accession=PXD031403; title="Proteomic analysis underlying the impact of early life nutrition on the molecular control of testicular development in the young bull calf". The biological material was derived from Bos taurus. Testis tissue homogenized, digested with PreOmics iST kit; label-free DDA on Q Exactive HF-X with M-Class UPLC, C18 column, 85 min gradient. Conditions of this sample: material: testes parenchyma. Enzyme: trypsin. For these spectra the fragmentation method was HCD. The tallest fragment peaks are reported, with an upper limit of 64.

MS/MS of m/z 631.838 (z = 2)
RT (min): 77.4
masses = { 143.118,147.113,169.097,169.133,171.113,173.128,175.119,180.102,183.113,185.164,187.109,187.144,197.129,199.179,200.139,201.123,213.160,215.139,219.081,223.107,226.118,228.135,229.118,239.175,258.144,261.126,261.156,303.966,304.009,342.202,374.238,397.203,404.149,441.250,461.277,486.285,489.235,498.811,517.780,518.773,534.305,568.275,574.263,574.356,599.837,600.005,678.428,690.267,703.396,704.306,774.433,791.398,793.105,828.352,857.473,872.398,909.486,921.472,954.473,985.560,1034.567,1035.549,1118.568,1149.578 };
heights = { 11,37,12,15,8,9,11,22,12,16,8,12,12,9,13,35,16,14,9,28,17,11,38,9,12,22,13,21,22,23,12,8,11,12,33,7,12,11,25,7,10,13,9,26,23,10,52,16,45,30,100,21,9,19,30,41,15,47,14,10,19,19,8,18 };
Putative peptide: LDLM(+15.99)AEISNLK (high)
Molecular formula: C54H95N13O19S | Cleavages seen: 9 of 10 | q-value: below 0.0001 | Protein match: PPFIA binding protein 1 (PPFIBP1, F1MQQ8) | Protein positions: 170-180 | Precursor neutral mass: 1261.661 Da
Ion assignments:
- y7, 774.433
- y8, 921.472
- y6, 703.396
- b2, 229.118
- y1, 147.113
- a2, 201.123
- y4, 461.277
- y8-CH4SO, 857.473
- y5, 574.356
- y9^2, 517.780
- b3, 342.202
- prec-CH4SO^2, 599.837
- y9, 1034.567
- y10, 1149.578
- b4, 489.235
- y3, 374.238
Probably co-isolated: HPVSLEQYLMEGSYNK/3 at m/z 632.30, with y2 261.156, b5 534.305, y5 568.275, b7 791.398, y7 828.352, b8 954.473